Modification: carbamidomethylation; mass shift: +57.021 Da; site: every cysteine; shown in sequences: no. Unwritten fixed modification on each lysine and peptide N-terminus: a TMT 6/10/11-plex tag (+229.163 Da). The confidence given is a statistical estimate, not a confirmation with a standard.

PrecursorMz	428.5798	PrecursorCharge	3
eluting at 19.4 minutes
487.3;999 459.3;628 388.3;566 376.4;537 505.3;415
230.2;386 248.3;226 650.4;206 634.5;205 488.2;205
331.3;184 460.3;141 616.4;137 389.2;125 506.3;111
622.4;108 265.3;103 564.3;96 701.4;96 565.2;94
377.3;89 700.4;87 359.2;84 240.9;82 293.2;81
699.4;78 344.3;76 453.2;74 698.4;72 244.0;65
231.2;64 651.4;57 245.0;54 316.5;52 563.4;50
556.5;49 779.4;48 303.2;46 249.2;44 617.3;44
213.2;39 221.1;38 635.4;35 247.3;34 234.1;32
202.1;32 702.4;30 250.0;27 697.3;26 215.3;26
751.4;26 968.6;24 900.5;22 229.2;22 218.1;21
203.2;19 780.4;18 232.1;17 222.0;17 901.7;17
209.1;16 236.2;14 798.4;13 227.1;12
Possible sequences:
1) TGVYEEK [0.99]
Calculated mass: 1282.7175 Da
Error: +0.1 ppm
Share of listed intensity explained: 62%
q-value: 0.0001
Observed mass: 1282.718 Da
Order not fixed by the main ion series: none
Annotation:
- a1, 303.2
- b1, 331.3
- y1-17, 359.2
- y1, 376.4
- y1 M+1, 377.3
- b2, 388.3
- b2 M+1, 389.2
- a3, 459.3
- b3, 487.3
- b3 M+1, 488.2
- y2, 505.3
- y2 M+1, 506.3
- y3-18, 616.4
- y3, 634.5
- y3 M+1, 635.4
- b4, 650.4
- b4 M+1, 651.4

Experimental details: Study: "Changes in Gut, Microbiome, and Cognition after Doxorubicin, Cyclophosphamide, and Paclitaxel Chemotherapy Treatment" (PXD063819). Taxonomy: Mus musculus. For digestion, trypsin was used. The experiment used Orbitrap Eclipse as its mass spectrometer. MS2 resolution: low (0.5 m/z tolerance).